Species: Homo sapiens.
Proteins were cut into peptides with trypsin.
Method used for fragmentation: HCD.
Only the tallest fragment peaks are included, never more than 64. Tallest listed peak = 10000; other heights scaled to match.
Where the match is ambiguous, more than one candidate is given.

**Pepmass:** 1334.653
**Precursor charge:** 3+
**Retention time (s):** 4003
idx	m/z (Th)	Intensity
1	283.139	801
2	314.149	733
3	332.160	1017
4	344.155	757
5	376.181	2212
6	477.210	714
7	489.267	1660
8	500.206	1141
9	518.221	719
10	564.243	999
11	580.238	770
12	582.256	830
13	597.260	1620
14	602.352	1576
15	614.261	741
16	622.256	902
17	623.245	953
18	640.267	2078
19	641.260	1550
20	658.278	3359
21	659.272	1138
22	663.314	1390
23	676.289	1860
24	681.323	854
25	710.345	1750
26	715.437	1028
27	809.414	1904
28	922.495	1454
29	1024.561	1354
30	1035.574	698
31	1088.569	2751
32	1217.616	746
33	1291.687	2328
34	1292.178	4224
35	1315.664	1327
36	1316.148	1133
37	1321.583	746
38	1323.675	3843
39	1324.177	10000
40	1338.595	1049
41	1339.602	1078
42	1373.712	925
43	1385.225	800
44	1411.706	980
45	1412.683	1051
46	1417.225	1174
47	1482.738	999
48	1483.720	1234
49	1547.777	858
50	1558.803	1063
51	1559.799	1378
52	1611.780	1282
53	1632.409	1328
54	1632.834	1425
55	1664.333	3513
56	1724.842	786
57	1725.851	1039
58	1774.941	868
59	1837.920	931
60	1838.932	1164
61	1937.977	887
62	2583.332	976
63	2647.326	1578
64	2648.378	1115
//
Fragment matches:
- 376.181: y3 +NDK
- 489.267: y4 +I
- 602.352: y5 +L
- 715.437: y6 +L
- 1088.569: y9 +PM[+15.9949]E
- 1217.616: y10 +E
- 1411.706: y12 +GH
- 1482.738: y13 +A
- 1611.780: y14 +E
- 1724.842: y15 +L
- 1837.920: y16 +L
- 1323.675: y24++
- 518.221: b6
- 676.289: b8 +GT
- 1547.777: y14-CH4SO
- 1291.687: y24-CH4SO++
- 500.206: b6-H2O
- 658.278: b8-H2O
- 659.272: b8-NH3
- 1338.595: b14-H2O
- 1339.602: b14-NH3
- 283.139: int. PGQ
- 314.149: int. PFS-H2O
- 332.160: int. PFS
- 344.155: int. GTGQ
- 582.256: int. PFSYS
- 597.260: int. PGQANE
- 681.323: int. PFSYSV
- 1292.178: y24-CH4SO++ iso1
- 1324.177: y24++ iso1
- 1725.851: y15 iso1
- 1838.932: y16 iso1
Potential peptides:
1. SSGTGQGTPFSYSVPGQANEIVLLEAGHEPM[+15.9949]ELLINDK, 90%
Molecular formula: C174H273N45O61S | Theoretical neutral mass: 4000.9364 Da | Bond coverage: 14 of 37 | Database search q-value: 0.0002 | Protein: Neuronal pentraxin receptor (NPTXR, O95502) | Position in protein: 329-366 | Residues whose order the peaks leave open: S1-Q6, G7-T8, P9-V14, P15-V22, G27-H28, P30-E32, N36-K38